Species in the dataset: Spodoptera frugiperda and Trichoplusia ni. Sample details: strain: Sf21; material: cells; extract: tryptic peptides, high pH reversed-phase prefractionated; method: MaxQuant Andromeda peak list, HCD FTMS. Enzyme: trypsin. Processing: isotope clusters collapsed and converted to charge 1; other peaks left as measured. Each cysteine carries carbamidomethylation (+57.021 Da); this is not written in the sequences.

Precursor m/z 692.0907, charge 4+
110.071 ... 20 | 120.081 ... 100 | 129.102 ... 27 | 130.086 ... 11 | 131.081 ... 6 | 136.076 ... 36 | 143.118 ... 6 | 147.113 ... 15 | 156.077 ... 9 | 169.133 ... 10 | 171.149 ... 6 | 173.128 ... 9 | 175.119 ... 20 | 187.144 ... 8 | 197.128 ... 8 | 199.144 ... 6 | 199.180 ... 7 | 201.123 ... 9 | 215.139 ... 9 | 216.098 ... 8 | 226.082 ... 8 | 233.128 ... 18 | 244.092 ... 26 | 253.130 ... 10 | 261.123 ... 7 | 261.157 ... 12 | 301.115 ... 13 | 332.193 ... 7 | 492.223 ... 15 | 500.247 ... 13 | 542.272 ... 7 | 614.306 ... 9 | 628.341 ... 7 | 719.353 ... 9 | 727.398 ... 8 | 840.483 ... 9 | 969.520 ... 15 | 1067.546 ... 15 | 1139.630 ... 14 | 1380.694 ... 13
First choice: IRDDKPVQDVMTLMEFQNLCANK
Probability correct: 90%
Close rivals: none in contention
Elemental formula: C117H193N33O38S3 | Explained intensity: 44% | Bond coverage: 8 of 22 | Neutral mass: 2764.334 Da | Order taken from the database: I1-D4, P6-D9, V10-Q17, N18-L19
Assignments:
F immonium	120.081
y1-18	129.102
b9	1067.546
y4	492.223
y1	147.113
b12-18	1380.694
b4	500.247
y2	261.157
y1-17	130.086
y6	719.353
b5	628.341
y3	332.193
y2^2+	131.081